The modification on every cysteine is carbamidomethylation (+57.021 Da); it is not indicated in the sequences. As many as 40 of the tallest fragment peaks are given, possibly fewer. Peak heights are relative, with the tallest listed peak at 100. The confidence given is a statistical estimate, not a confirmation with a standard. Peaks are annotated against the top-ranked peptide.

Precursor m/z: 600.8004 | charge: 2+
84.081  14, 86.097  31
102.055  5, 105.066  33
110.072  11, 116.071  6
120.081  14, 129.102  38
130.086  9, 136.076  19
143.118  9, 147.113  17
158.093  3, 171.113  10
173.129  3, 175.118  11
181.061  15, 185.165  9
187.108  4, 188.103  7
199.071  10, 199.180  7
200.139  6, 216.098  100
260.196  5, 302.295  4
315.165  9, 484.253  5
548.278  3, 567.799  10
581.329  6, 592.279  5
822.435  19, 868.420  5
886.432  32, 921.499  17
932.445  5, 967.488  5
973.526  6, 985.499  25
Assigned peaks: 147.113 (y1+), 260.196 (y2+), 581.329 (y5+), 886.432 (y8+), 985.499 (y9+), 216.098 (b2+), 315.165 (b3+), 129.102 (y1-H2O+), 130.086 (y1-NH3+), 822.435 (y8-CH4SO+), 868.420 (y8-H2O+), 921.499 (y9-CH4SO+), 967.488 (y9-H2O+), 484.253 (y9-H2O++), 548.278 (y10-H2O++), 199.071 (b2-NH3+), 188.103 (a2+), 84.081 (imm. K-NH3), 86.097 (imm. L/I), 136.076 (imm. Y)
Ranking:
- SQVGTM(+15.99)YGTLK [confident]
Modifications: oxidation on M6
Formula: C51H85N13O18S
Precursor mass error: +0.5 ppm
Share of listed intensity explained: 68%
Bond coverage: 5 of 10

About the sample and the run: Protease used: trypsin.